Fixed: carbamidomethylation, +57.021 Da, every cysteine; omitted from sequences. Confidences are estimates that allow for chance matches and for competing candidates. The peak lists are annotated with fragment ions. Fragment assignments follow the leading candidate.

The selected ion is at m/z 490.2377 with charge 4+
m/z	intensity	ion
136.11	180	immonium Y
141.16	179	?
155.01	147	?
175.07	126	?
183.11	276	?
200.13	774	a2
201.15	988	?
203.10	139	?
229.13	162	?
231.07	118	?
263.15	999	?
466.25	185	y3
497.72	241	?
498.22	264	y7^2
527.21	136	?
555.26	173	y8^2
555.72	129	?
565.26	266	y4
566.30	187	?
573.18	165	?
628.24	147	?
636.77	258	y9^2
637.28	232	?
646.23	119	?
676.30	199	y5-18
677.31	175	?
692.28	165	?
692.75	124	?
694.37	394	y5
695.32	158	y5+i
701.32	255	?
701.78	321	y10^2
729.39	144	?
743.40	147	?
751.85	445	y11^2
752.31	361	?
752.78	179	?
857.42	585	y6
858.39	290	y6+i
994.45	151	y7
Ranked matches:
* NIDLTEYDHYEVYRK (confidence 99%)
Molecular formula: C88H128N22O29
Monoisotopic mass: 1956.9218 Da
Mass error: -0.0 ppm
Share of listed intensity explained: 43%
Bond coverage: 9 of 14
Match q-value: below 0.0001
From protein: glutamate synthase (ferredoxin) (Tery_0466, Q119A1)
Taxon: Trichodesmium erythraeum
Precursor neutral mass: 1956.922 Da

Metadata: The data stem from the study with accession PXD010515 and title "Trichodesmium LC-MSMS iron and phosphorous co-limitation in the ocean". organism=Trichodesmium erythraeum IMS101. The peptides come from proteins digested with trypsin. What were the spectra measured on? Orbitrap Fusion. Low-resolution MS/MS; allow 0.5 m/z on fragment masses.